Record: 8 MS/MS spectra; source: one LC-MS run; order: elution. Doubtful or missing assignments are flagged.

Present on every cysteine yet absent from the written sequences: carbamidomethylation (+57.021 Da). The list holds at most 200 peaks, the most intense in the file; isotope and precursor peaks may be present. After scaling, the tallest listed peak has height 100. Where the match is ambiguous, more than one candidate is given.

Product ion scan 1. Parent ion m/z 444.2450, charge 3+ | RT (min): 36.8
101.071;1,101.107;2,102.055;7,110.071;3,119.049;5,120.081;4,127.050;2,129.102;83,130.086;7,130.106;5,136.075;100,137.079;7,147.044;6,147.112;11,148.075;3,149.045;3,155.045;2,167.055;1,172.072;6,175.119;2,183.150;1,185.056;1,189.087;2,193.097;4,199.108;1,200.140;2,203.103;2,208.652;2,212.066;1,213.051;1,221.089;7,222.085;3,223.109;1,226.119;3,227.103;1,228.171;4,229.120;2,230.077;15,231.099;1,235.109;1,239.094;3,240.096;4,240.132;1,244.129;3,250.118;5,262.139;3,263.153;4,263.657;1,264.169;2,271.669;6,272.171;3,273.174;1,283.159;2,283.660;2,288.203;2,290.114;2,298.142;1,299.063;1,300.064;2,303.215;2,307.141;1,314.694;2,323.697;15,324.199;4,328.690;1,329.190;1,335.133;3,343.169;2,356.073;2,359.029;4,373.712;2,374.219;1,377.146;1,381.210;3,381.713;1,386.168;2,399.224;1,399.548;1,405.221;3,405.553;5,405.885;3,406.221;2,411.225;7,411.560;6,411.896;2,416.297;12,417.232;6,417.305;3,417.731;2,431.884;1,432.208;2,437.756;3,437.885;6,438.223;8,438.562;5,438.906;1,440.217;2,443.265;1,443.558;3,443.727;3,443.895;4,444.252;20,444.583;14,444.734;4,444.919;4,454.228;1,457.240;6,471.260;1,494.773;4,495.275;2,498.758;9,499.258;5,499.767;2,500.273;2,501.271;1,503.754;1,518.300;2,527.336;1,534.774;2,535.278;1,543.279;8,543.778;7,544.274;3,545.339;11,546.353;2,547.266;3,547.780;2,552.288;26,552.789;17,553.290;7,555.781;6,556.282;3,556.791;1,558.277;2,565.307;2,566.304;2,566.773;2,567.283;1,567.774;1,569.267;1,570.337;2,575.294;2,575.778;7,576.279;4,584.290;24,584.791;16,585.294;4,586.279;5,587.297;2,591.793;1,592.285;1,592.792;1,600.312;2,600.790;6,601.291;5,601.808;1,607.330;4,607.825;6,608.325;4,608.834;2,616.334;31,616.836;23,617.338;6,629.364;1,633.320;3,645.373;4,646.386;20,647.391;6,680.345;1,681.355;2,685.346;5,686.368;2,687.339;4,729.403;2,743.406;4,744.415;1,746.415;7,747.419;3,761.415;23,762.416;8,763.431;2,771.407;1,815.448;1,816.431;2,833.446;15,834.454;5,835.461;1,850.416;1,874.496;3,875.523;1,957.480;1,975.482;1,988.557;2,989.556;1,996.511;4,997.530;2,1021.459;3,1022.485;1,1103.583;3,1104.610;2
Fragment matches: 101.107 -> immonium K; 102.055 -> immonium E; 129.102 -> y1-18; 130.086 -> y1-17; 130.106 -> y1-18 13C; 147.112 -> y1; 200.140 -> y3-17(2+); 208.652 -> y3(2+); 228.171 -> b2; 264.169 -> y4-18(2+); 303.215 -> y2; 314.694 -> y5-18(2+); 323.697 -> y5(2+); 324.199 -> y5(2+) 13C; 381.210 -> y6(2+); 381.713 -> y6(2+) 13C; 411.225 -> y10(3+); 411.560 -> y10(3+) 13C; 411.896 -> y10(3+) 13C2; 416.297 -> y3; 417.305 -> y3 13C; 437.756 -> y7(2+); 440.217 -> b4-17; 457.240 -> b4; 494.773 -> y8(2+); 495.275 -> y8(2+) 13C; 543.279 -> y9-18(2+); 543.778 -> y9-18(2+) 13C; 545.339 -> y4; 552.288 -> y9(2+); 552.789 -> y9(2+) 13C; 553.290 -> y9(2+) 13C2; 607.330 -> y10-18(2+); 607.825 -> y10-17(2+); 608.325 -> y10-17(2+) 13C; 616.334 -> y10(2+); 616.836 -> y10(2+) 13C; 617.338 -> y10(2+) 13C2; 629.364 -> y5-17; 646.386 -> y5; 647.391 -> y5 13C; 685.346 -> b6; 743.406 -> y6-18; 744.415 -> y6-18 13C; 761.415 -> y6; 762.416 -> y6 13C; 874.496 -> y7
Best hit: VKDNIDTELRK (90%)
Precursor mass error: -9.0 ppm
Matched intensity: 42%
Another precursor seems to contribute: YGNYSTNRLDK (3+, m/z 444.22): 262.139 -> y2; 335.133 -> b3; 746.415 -> y6; 833.446 -> y7; 996.511 -> y8

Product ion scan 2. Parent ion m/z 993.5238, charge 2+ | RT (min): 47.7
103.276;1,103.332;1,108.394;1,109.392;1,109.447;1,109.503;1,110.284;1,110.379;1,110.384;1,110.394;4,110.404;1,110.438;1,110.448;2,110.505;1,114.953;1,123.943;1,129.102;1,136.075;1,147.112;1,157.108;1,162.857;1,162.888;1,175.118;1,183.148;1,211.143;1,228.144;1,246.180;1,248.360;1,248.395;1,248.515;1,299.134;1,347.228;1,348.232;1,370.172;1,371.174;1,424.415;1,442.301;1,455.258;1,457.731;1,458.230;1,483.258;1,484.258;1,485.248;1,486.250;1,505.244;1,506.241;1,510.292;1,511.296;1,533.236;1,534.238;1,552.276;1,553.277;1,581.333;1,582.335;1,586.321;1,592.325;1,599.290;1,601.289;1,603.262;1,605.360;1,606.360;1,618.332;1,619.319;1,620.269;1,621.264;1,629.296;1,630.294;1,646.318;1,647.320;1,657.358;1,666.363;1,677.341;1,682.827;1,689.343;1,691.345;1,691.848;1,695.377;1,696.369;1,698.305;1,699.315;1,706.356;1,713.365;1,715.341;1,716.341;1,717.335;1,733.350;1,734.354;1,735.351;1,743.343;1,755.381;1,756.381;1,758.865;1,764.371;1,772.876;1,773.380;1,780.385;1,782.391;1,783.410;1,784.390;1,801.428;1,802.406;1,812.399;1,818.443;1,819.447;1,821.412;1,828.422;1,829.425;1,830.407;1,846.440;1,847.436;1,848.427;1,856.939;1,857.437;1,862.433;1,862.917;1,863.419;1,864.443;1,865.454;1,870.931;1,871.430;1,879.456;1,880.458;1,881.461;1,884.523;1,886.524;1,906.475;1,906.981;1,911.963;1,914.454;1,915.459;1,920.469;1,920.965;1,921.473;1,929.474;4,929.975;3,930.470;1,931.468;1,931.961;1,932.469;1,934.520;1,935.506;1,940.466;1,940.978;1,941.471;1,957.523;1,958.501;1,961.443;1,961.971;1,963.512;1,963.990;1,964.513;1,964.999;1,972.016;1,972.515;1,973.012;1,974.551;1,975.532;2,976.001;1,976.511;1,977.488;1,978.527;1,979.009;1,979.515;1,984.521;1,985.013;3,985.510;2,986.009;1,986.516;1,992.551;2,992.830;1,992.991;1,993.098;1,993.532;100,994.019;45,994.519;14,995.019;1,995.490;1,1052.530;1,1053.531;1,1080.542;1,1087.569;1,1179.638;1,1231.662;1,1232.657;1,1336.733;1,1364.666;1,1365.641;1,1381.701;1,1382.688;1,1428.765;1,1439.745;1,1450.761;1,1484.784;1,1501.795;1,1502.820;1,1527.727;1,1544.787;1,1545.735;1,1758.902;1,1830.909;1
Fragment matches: 129.102 -> y1-18; 136.075 -> immonium Y; 147.112 -> y1; 228.144 -> b2; 246.180 -> y2; 442.301 -> y4; 485.248 -> b5; 486.250 -> b5 13C; 599.290 -> b6; 605.360 -> y5; 606.360 -> y5 13C; 682.827 -> b13-17(2+); 691.345 -> b13(2+); 691.848 -> b13(2+) 13C; 755.381 -> b7; 756.381 -> b7 13C; 764.371 -> b14-17(2+); 772.876 -> b14(2+); 773.380 -> b14(2+) 13C; 812.399 -> b15-18(2+); 821.412 -> b15(2+); 862.433 -> b16-17(2+); 870.931 -> b16(2+); 871.430 -> b16(2+) 13C; 906.475 -> y17-18(2+); 906.981 -> y17-18(2+) 13C; 911.963 -> b17-17(2+); 920.469 -> b17(2+); 920.965 -> b17(2+) 13C; 921.473 -> b17(2+) 13C2; 934.520 -> y8; 984.521 -> parent-18(2+); 985.013 -> parent-17(2+); 985.510 -> parent-17(2+) 13C; 986.009 -> parent-17(2+) 13C2; 986.516 -> parent-17(2+) 13C3; 1052.530 -> b10; 1053.531 -> b10 13C; 1231.662 -> y11; 1232.657 -> y11 13C; 1364.666 -> b13-17; 1381.701 -> b13; 1484.784 -> y13-17; 1501.795 -> y13; 1527.727 -> b14-17; 1758.902 -> y16
Best hit: RAGAENRPAELSEYPVVK (99%)
Precursor mass error: +0.0 ppm
Matched intensity: 7%

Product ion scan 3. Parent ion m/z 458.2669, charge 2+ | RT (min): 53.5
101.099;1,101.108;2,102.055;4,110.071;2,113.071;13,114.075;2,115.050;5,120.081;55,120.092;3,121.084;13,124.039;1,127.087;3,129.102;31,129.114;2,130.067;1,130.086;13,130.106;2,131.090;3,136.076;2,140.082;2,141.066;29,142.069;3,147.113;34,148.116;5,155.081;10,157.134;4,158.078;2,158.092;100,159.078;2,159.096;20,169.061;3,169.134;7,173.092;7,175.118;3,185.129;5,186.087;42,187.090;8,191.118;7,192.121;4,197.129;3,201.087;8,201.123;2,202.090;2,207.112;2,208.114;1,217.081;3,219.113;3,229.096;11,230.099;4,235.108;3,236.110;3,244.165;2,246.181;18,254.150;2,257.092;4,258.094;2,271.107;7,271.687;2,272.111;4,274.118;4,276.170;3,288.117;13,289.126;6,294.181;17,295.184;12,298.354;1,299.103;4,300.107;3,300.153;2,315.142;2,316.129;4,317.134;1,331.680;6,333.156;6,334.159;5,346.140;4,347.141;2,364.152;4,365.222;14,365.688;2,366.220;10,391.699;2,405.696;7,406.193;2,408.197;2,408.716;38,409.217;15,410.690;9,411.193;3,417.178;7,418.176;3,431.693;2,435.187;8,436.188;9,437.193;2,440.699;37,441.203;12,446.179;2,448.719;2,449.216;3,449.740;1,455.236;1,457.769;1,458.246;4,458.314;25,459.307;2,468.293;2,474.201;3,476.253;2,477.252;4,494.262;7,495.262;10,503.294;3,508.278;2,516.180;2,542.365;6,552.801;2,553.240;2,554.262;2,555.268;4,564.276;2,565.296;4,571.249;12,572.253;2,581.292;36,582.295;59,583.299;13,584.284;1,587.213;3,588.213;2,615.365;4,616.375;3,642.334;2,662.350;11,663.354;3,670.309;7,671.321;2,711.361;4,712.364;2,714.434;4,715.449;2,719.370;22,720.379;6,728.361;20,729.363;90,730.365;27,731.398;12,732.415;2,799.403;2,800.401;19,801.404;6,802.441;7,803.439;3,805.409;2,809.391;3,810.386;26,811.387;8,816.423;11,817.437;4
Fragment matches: 129.114 -> immonium R; 157.134 -> a2; 158.092 -> y1-17; 159.096 -> y1-17 13C; 175.118 -> y1; 185.129 -> b2; 276.170 -> y2; 300.153 -> b3; 503.294 -> y4; 731.398 -> y6; 802.441 -> y7; 803.439 -> y7 13C
Best hit: IADLINTR (45%)
Another precursor seems to contribute: VPGPGFDVK (2+, m/z 458.25): 147.113 -> y1; 197.129 -> b2; 246.181 -> y2; 254.150 -> b3; 508.278 -> y4; 565.296 -> y5; 662.350 -> y6; 719.370 -> y7; 816.423 -> y8

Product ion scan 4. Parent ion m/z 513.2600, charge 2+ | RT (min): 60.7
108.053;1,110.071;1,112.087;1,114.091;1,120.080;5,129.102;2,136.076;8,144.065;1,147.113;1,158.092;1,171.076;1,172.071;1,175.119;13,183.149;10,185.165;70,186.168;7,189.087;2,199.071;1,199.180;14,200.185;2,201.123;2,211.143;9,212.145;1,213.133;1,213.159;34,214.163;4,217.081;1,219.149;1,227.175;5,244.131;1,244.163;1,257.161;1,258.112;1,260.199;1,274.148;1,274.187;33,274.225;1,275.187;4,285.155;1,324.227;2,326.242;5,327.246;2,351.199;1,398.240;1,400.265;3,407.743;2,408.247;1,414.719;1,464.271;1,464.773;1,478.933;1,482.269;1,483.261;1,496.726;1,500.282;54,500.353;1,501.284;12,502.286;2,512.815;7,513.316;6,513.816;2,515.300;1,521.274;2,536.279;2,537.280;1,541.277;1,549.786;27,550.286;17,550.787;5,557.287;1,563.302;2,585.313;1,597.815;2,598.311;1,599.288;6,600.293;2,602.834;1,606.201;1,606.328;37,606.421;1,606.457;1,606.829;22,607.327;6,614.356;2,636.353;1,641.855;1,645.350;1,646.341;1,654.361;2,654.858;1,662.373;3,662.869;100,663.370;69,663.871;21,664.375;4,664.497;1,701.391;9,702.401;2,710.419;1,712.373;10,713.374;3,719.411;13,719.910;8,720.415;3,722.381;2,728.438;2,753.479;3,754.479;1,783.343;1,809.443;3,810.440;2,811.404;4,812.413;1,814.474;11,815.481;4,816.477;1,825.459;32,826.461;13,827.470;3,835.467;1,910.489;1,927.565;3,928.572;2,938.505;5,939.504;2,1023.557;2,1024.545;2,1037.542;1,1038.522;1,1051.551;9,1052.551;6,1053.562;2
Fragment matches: 120.080 -> immonium F; 129.102 -> y1-18; 147.113 -> y1; 189.087 -> a2; 199.071 -> b2-18; 217.081 -> b2; 260.199 -> y2; 563.302 -> y5; 645.350 -> y6-17; 662.373 -> y6; 809.443 -> y7; 810.440 -> y7 13C; 910.489 -> y8
Best hit: DTFVDTSLK (90%)
Precursor mass error: -2.2 ppm
Matched intensity: 3%

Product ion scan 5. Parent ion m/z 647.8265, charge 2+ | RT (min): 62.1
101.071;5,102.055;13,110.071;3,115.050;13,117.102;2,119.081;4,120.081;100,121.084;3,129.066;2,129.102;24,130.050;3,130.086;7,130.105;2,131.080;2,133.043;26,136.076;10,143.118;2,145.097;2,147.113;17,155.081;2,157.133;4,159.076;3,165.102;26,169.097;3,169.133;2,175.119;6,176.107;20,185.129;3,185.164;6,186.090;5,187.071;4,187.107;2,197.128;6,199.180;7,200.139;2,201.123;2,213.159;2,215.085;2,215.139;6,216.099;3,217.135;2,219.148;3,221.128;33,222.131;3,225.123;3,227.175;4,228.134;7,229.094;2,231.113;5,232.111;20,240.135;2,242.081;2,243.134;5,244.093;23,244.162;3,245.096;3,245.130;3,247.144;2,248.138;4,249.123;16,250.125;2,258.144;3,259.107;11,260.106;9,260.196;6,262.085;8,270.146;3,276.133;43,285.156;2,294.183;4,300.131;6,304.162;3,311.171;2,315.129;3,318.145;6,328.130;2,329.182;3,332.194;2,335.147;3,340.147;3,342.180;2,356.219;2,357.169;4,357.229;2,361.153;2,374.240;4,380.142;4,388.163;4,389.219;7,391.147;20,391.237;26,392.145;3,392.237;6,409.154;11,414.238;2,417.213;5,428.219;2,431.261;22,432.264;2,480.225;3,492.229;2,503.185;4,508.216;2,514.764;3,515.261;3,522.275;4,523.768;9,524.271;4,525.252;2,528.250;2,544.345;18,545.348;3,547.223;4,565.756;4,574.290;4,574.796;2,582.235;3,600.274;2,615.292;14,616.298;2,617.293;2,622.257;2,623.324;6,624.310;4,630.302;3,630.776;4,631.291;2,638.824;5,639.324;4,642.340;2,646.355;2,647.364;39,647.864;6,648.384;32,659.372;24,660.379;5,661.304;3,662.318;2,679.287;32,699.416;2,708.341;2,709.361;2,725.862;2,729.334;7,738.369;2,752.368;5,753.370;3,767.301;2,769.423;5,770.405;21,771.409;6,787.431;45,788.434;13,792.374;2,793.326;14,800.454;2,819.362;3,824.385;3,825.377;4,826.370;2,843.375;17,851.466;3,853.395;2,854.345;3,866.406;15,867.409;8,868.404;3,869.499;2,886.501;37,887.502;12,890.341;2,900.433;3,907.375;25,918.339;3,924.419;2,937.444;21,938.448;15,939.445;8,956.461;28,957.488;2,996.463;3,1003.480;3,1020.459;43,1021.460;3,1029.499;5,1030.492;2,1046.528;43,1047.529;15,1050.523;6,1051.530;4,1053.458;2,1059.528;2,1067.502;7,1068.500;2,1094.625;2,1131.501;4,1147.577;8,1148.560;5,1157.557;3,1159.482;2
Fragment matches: 101.071 -> immonium Q; 120.081 -> immonium F; 121.084 -> immonium F 13C; 129.102 -> y1-18; 130.086 -> y1-17; 130.105 -> y1-18 13C; 133.043 -> immonium C(cam); 147.113 -> y1; 200.139 -> int. VQ-28; 216.099 -> int. QD-28; 221.128 -> a2; 222.131 -> a2 13C; 228.134 -> int. VQ; 231.113 -> b2-18; 232.111 -> int. CV-28; 244.093 -> int. QD; 245.096 -> int. QD 13C; 249.123 -> b2; 250.125 -> b2 13C; 260.106 -> int. CV; 260.196 -> y2; 262.085 -> int. TC; 285.156 -> int. IGN; 361.153 -> int. TCV; 374.240 -> y3; 388.163 -> int. CVQ; 391.147 -> b3-18; 409.154 -> b3; 414.238 -> y4-17; 431.261 -> y4; 432.264 -> y4 13C; 514.764 -> y9-18(2+); 523.768 -> y9(2+); 524.271 -> y9(2+) 13C; 544.345 -> y5; 545.348 -> y5 13C; 574.290 -> y10(2+); 574.796 -> y10(2+) 13C; 638.824 -> parent-18(2+); 639.324 -> parent-18(2+) 13C; 642.340 -> y6-17; 659.372 -> y6; 660.379 -> y6 13C; 769.423 -> y7-18; 770.405 -> y7-17; 771.409 -> y7-17 13C; 787.431 -> y7; 788.434 -> y7 13C; 886.501 -> y8; 887.502 -> y8 13C; 1029.499 -> y9-17; 1046.528 -> y9; 1047.529 -> y9 13C; 1147.577 -> y10
Best hit: FTCVQDIGNLK (99%)
Precursor mass error: -0.2 ppm
Matched intensity: 44%
Another precursor seems to contribute: FQLNNPMM[Oxidation]ER (2+, m/z 648.30): 175.119 -> y1; 276.133 -> b2; 304.162 -> y2; 389.219 -> b3; 582.235 -> y4; 679.287 -> y5; 907.375 -> y7; 1020.459 -> y8

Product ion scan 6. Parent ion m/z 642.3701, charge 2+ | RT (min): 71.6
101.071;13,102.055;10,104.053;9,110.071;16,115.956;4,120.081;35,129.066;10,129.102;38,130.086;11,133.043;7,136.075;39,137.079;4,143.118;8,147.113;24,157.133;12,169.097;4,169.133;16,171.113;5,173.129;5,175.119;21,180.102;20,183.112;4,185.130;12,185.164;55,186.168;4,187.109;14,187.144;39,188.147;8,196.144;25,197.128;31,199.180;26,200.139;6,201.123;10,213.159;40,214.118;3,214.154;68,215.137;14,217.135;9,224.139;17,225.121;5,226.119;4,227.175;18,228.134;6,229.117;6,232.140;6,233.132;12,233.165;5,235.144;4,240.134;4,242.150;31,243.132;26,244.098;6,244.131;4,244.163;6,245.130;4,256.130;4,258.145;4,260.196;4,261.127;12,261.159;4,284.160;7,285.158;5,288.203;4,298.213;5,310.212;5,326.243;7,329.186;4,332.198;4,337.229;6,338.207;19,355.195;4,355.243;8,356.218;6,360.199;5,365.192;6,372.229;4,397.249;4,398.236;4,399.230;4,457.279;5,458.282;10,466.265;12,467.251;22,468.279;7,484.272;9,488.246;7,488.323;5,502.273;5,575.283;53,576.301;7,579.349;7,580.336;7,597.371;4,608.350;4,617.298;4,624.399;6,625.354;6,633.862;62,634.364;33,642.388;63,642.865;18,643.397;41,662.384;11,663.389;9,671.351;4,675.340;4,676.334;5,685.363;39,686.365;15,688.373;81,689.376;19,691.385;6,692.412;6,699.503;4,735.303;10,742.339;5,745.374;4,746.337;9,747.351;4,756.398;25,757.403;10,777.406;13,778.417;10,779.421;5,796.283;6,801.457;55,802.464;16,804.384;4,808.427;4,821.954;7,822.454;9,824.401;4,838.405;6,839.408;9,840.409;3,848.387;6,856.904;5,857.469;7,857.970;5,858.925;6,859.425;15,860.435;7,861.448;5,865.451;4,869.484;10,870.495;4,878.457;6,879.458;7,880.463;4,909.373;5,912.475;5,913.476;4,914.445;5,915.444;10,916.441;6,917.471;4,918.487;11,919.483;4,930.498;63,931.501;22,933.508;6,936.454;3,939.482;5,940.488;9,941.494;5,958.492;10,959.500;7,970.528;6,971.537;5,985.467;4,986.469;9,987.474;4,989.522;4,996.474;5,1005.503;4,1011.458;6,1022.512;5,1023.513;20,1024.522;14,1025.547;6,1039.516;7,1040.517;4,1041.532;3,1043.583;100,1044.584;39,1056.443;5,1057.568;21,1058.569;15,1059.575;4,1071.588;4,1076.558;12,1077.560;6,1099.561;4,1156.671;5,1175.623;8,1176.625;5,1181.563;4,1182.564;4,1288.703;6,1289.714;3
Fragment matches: 101.071 -> immonium Q; 102.055 -> immonium E; 175.119 -> y1; 185.164 -> a2; 186.168 -> a2 13C; 213.159 -> b2; 326.243 -> b3; 502.273 -> y5; 617.298 -> y6; 746.337 -> y7; 859.425 -> y8; 860.435 -> y8 13C; 940.488 -> y9-18; 941.494 -> y9-18 13C; 958.492 -> y9; 959.500 -> y9 13C
Best hit: VLIVLEDGAQAR (90%)
Precursor mass error: +0.9 ppm
Matched intensity: 9%
Another precursor seems to contribute: QILEIISQNAR (2+, m/z 642.87): 242.150 -> b2; 360.199 -> y3; 484.272 -> b4; 688.373 -> y6; 801.457 -> y7; 930.498 -> y8; 1043.583 -> y9; 1156.671 -> y10

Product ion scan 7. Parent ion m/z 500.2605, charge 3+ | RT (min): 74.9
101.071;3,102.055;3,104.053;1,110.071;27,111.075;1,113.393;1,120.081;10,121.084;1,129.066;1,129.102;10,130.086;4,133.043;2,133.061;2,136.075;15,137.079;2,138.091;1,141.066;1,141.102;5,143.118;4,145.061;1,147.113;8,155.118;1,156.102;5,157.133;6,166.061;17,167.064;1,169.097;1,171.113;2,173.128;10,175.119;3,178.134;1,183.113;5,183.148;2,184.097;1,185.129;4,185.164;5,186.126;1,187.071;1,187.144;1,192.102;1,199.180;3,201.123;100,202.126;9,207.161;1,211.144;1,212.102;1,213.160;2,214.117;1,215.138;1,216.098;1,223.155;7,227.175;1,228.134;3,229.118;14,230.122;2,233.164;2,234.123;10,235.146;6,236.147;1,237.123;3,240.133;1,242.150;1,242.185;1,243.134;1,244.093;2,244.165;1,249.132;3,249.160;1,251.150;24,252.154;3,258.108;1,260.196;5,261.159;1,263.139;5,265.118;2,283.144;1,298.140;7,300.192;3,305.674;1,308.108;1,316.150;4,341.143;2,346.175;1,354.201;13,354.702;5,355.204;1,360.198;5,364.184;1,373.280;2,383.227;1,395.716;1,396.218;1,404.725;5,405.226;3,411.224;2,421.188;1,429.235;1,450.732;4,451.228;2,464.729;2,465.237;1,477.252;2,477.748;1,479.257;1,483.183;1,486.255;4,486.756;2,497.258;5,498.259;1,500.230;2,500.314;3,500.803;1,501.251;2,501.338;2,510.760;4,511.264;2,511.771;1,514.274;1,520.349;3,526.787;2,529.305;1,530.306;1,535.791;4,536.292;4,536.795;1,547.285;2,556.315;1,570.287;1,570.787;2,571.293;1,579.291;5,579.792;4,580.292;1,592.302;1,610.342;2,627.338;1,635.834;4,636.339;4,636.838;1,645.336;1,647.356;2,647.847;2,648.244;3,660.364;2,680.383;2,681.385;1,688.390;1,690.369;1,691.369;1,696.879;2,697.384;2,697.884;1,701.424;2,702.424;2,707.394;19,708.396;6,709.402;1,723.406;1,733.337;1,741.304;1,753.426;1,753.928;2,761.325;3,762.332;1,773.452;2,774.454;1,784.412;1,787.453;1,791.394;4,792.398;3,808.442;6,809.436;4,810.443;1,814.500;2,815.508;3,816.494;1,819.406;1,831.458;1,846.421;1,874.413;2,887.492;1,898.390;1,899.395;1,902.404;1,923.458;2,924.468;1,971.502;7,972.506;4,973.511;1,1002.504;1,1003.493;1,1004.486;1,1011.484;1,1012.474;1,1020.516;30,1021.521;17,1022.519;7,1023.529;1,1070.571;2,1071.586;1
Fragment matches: 102.055 -> immonium E; 110.071 -> immonium H; 111.075 -> immonium H 13C; 120.081 -> immonium F; 121.084 -> immonium F 13C; 129.102 -> y1-18; 130.086 -> y1-17; 133.043 -> immonium C(cam); 147.113 -> y1; 187.144 -> y3(2+); 199.180 -> int. II-28; 201.123 -> a2; 202.126 -> a2 13C; 212.102 -> int. PN; 216.098 -> int. NE-28; 223.155 -> int. IH-28; 227.175 -> int. II; 229.118 -> b2; 230.122 -> b2 13C; 233.164 -> int. FI-28; 240.133 -> b4(2+); 242.185 -> y2-18; 244.093 -> int. NE; 251.150 -> int. IH; 252.154 -> int. IH 13C; 260.196 -> y2; 261.159 -> int. FI; 308.108 -> int. CF; 341.143 -> int. PNE; 373.280 -> y3; 421.188 -> int. CFI; 479.257 -> b4; 510.760 -> y8(2+); 511.264 -> y8(2+) 13C; 511.771 -> y8(2+) 13C2; 520.349 -> y4; 570.287 -> y9-18(2+); 579.291 -> y9(2+); 579.792 -> y9(2+) 13C; 580.292 -> y9(2+) 13C2; 635.834 -> y10(2+); 636.339 -> y10(2+) 13C; 636.838 -> y10(2+) 13C2; 648.244 -> int. PNECF; 680.383 -> y5; 681.385 -> y5 13C; 761.325 -> int. PNECFI; 762.332 -> int. PNECFI 13C; 819.406 -> b7; 923.458 -> y7; 924.468 -> y7 13C; 1002.504 -> y8-18; 1003.493 -> y8-17; 1020.516 -> y8; 1021.521 -> y8 13C; 1022.519 -> y8 13C2; 1023.529 -> y8 13C3
Best hit: DIIHPNECFILK (99%)
Precursor mass error: -3.5 ppm
Matched intensity: 49%
Another precursor seems to contribute: DLSIVYTPLHGAGR (3+, m/z 500.27): 175.119 -> y1; 316.150 -> b3; 360.198 -> y4; 429.235 -> b4; 497.258 -> y5; 610.342 -> y6; 691.369 -> b6; 707.394 -> y7; 808.442 -> y8; 971.502 -> y9; 1070.571 -> y10

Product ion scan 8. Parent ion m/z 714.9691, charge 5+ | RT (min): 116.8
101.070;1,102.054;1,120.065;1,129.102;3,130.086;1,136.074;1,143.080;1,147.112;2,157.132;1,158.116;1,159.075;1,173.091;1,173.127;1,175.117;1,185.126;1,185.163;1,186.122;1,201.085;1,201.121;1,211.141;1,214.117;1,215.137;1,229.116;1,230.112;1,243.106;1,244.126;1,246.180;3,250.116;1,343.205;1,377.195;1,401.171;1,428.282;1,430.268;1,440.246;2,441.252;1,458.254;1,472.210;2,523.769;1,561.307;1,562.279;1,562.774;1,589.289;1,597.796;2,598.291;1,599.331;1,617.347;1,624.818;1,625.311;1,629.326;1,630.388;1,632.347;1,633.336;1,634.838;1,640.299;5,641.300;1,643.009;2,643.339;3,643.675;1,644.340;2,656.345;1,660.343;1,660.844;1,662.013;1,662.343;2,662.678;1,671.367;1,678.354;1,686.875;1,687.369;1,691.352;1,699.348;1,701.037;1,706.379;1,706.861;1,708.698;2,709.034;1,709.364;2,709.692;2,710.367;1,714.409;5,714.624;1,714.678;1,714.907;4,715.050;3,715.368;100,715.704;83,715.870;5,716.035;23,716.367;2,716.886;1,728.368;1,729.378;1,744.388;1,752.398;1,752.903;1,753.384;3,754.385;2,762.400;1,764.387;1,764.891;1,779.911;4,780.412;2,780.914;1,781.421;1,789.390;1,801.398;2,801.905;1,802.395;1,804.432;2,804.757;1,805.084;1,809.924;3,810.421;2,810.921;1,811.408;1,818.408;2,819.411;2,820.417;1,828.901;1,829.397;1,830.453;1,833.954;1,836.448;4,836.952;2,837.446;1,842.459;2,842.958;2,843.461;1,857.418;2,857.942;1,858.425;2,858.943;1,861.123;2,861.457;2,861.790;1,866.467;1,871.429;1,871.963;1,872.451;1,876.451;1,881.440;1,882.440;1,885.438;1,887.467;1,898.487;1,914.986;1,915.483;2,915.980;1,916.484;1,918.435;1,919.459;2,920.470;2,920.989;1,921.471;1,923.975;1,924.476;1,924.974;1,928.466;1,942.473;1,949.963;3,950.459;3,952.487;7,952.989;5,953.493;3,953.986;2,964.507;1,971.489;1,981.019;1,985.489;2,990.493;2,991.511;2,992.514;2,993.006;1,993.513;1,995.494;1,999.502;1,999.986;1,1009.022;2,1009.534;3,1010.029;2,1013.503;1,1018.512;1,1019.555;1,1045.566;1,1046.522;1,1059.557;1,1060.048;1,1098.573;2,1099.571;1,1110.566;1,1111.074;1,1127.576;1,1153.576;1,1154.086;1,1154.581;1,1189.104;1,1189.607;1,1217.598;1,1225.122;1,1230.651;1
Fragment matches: -
Best hit: unassigned

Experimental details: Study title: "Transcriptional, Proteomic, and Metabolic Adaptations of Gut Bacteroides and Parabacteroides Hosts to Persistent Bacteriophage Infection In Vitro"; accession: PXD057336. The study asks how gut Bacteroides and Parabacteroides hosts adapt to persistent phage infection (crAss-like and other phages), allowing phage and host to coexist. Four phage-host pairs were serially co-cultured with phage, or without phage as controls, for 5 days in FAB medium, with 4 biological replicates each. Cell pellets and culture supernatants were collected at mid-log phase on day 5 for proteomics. Proteins were digested with trypsin. Instrument: Orbitrap Exploris 480 (fragmentation by HCD).